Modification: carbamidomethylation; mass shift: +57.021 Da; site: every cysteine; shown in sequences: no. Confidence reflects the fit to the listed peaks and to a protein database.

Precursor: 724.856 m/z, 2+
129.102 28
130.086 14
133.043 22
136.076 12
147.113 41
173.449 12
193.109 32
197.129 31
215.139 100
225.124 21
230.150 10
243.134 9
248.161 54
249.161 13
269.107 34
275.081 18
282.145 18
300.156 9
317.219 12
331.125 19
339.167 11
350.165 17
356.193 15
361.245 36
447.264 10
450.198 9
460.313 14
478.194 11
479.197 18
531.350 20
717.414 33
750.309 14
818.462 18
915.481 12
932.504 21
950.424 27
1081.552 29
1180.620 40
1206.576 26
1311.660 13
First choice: EIGGCNTGEAVITK (0.99)
Formula: C59H101N17O23S | Calculated monoisotopic mass: 1447.6977 Da | Matched intensity: 59% | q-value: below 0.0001 | From protein: Uncharacterized protein FN1951 (FN1951, Q8RHQ2) | Stretches of unproven order: E1-I2, G4-C5, G8-E9
Peak labels:
m/z 129.102: y1-H2O
m/z 130.086: y1-NH3
m/z 133.043: immonium C(cam)
m/z 147.113: y1
m/z 215.139: a2
m/z 225.124: b2-H2O
m/z 230.150: y2-H2O
m/z 243.134: b2
m/z 248.161: y2
m/z 275.081: CN internal
m/z 282.145: b3-H2O
m/z 300.156: b3
m/z 339.167: b4-H2O
m/z 361.245: y3
m/z 460.313: y4
m/z 531.350: y5
m/z 717.414: y7
m/z 818.462: y8
m/z 915.481: y9-NH3
m/z 932.504: y9
m/z 1206.576: y12

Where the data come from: Species sampled: Fusobacterium nucleatum subsp. nucleatum ATCC 23726. Experimental condition: strain: ATCC 23726; material: cells; genome: NZ_CP028109.1. Digested with trypsin. Acquisition details: instrument Orbitrap Fusion, fragmentation HCD.